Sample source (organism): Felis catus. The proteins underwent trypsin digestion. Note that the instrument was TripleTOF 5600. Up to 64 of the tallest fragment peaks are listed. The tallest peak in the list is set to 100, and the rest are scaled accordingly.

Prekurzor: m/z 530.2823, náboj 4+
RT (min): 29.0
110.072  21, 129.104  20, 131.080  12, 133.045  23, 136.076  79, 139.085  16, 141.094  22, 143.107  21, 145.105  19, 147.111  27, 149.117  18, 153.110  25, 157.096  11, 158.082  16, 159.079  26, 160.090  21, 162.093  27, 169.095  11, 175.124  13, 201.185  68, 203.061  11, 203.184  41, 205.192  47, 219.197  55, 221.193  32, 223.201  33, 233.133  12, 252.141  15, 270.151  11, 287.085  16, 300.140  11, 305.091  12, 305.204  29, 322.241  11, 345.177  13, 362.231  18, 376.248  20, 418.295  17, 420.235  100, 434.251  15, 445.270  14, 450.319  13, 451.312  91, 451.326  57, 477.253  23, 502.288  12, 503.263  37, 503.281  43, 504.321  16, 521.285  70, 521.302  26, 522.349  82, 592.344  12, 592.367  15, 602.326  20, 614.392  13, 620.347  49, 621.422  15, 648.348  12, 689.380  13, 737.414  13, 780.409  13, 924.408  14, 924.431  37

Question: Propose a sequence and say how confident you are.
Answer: [iTRAQ8plex]-DTVC[Carbamidomethyl]SGVTGAMNVAK[iTRAQ8plex]
Confidence: firm
Next best: -

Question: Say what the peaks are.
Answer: {"b1": 420.24, "y1": 451.31, "b2": 521.29, "y2": 522.35, "b3": 620.35, "y3": 621.42, "b6": 924.43}

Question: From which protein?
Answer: Perilipin 4 (PLIN4, A0ABI8ARC9), residues 166 to 180.

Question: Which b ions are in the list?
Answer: b1, b2, b3 and b6.

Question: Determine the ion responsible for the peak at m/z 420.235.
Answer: mz=420.235; ion=b1; description=the first residue (D), charge 1+